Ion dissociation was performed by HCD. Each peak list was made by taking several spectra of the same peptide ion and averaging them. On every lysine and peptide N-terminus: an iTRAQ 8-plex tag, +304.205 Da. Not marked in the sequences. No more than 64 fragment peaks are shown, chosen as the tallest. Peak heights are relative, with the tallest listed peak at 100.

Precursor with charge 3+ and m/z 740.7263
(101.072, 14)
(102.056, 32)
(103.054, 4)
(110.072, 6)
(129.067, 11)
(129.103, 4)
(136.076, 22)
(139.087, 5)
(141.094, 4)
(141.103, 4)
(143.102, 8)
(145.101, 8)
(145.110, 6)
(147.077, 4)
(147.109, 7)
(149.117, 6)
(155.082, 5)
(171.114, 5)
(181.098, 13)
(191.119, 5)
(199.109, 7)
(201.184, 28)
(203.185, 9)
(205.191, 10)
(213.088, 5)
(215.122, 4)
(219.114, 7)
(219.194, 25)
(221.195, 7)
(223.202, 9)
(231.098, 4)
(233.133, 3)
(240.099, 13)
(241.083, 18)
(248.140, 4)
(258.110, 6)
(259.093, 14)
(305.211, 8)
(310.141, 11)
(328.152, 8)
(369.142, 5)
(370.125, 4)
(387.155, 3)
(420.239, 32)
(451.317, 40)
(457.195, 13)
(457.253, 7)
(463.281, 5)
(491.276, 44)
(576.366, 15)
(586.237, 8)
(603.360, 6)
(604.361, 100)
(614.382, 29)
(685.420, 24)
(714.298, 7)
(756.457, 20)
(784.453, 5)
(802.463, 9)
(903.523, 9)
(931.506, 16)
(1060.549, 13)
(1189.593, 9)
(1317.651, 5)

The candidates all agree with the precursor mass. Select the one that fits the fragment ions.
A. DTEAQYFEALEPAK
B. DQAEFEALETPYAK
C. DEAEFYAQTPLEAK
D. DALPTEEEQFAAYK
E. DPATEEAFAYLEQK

Choose D, DALPTEEEQFAAYK.

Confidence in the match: 99%
Fragment ions: 101.072 Q immonium, 102.056 E immonium, 136.076 Y immonium, 171.114 int PT-CO, 181.098 int PT-H2O, 191.119 int FA-CO, 199.109 int PT, 213.088 int TE-H2O, 219.114 int FA, 231.098 int TE, 240.099 int EQ-H2O, 241.083 int EE-H2O, 258.110 int EQ, 259.093 int EE, 305.211 cleaved tag, 310.141 int PTE-H2O, 328.152 int PTE, 369.142 int EEQ-H2O, 387.155 int EEQ, 420.239 b1, 451.317 y1, 457.195 int PTEE, 463.281 a2, 491.276 b2, 576.366 a3, 586.237 int PTEEE, 604.361 b3, 614.382 y2, 685.420 y3, 714.298 int PTEEEQ, 756.457 y4, 784.453 b5-H2O, 802.463 b5, 903.523 y5, 931.506 b6, 1060.549 b7, 1189.593 b8, 1317.651 b9